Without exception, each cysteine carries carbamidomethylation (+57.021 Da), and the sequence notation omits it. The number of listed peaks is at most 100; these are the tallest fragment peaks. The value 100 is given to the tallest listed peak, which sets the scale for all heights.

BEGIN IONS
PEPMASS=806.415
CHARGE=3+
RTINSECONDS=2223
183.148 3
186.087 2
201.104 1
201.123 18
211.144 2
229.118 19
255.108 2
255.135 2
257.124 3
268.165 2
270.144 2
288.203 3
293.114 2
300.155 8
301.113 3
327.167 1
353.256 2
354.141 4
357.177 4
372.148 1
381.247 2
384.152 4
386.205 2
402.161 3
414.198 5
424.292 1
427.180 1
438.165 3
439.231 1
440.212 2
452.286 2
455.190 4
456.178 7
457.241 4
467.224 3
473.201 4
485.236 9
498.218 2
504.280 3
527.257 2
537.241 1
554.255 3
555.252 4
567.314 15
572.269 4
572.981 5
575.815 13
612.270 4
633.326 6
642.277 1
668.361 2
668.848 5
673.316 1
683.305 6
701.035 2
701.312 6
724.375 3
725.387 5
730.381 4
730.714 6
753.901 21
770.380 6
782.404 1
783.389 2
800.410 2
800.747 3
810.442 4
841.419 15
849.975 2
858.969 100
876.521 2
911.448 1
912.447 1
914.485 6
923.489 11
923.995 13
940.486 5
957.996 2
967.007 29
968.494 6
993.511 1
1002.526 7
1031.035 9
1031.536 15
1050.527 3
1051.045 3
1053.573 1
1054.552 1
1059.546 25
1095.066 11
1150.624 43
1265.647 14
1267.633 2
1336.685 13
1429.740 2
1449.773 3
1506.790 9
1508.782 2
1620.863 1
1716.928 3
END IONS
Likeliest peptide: DLAGGASEPIGLADPLVAHESELR (prob. 99%)
Modified residues: none | Calculated monoisotopic mass: 2416.2234 Da | Cleavages seen: 20 of 23 | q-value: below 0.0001 | Protein match: Phenylalanine--tRNA ligase beta subunit (pheT, A0A0D8FSR6) | Location: 535-558 | Organism: Ferrimicrobium acidiphilum | Measured neutral mass: 2416.223 Da | Stretches of unproven order: D1-L2, S21-E22, L23-R24
Annotated peaks: {"y2": 288.203, "y4": 504.280, "y5": 633.326, "y6": 770.380, "y7": 841.419, "y8": 940.486, "y9": 1053.573, "y10": 1150.624, "y10 2+": 575.815, "y11": 1265.647, "y12": 1336.685, "y12 2+": 668.848, "y13": 1449.773, "y13 2+": 725.387, "y14": 1506.790, "y14 2+": 753.901, "y15 2+": 810.442, "y16": 1716.928, "y16 2+": 858.969, "y17 2+": 923.489, "y18 2+": 967.007, "y19 2+": 1002.526, "y20 2+": 1031.035, "y21 2+": 1059.546, "y22 2+": 1095.066, "y22 3+": 730.381, "b2": 229.118, "b3": 300.155, "b4": 357.177, "b5": 414.198, "b6": 485.236, "b7": 572.269, "b8": 701.312, "b10": 911.448, "y17-H2O 2+": 914.485, "y18-H2O 2+": 957.996, "y19-H2O 2+": 993.511, "b6-H2O": 467.224, "b7-H2O": 554.255, "b8-H2O": 683.305, "a2": 201.123, "a5": 386.205, "a6": 457.241, "a8": 673.316, "prec-H2O 3+": 800.410, "prec-NH3 3+": 800.747, "int. PI-CO": 183.148, "int. AGG": 186.087, "int. PI": 211.144, "int. AGGA": 257.124, "int. PIG": 268.165, "int. HES": 354.141, "int. PIGLA": 452.286, "int. PIGLAD": 567.314, "y22 3+ iso1": 730.714, "b10 iso1": 912.447, "y17 2+ iso1": 923.995, "y20 2+ iso1": 1031.536}

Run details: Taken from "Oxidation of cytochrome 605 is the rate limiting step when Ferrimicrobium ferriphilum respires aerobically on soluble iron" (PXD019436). The biological source of the sample is Ferrimicrobium acidiphilum DSM 19497. Digest: trypsin. The mass spectrometer used was Orbitrap Fusion, with HCD as the fragmentation method.